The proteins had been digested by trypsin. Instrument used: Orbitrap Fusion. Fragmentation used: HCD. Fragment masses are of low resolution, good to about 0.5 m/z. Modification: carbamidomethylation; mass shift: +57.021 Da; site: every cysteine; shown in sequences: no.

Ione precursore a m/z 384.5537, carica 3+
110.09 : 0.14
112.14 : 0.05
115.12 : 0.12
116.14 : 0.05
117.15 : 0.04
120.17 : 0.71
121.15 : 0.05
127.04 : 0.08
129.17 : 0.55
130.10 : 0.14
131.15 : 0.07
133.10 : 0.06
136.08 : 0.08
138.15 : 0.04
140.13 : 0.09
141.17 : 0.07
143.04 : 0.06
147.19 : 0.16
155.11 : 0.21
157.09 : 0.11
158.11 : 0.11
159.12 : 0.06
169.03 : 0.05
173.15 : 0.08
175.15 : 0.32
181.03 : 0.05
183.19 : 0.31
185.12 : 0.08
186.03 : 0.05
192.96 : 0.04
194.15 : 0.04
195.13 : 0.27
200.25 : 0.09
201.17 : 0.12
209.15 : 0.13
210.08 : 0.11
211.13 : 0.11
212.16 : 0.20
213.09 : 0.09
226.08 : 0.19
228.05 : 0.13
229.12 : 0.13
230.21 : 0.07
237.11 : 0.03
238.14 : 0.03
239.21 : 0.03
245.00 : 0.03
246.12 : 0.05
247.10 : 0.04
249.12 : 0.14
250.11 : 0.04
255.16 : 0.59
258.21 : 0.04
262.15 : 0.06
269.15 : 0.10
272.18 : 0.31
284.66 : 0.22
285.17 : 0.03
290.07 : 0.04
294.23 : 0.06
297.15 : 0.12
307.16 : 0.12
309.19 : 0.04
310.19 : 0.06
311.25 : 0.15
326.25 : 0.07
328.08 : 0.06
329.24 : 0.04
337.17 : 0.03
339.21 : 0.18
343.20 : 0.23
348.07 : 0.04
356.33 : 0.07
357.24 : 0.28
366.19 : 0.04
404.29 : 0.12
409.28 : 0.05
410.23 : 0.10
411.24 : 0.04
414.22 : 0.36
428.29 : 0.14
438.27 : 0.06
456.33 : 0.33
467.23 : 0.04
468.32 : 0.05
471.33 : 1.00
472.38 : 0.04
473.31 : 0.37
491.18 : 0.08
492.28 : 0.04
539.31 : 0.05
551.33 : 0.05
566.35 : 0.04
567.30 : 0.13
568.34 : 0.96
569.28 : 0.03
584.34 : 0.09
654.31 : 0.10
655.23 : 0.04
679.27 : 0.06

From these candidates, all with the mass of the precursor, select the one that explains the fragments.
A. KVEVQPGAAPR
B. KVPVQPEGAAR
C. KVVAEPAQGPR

Answer: A (KVEVQPGAAPR). Count the b and y ions that match: 12 for A, 6 for B and 6 for C.

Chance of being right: 0.99
Ions assigned: 157.09 is y_1-H2O; 158.11 is y_1-NH3; 175.15 is y_1; 200.25 is a_2; 255.16 is y_2-NH3; 272.18 is y_2; 284.66 is y_6 2+; 339.21 is b_3-H2O; 343.20 is y_3; 357.24 is b_3; 414.22 is y_4; 428.29 is a_4; 438.27 is b_4-H2O; 456.33 is b_4; 471.33 is y_5; 472.38 is y_5 M+1; 568.34 is y_6; 569.28 is y_6 M+1; 584.34 is b_5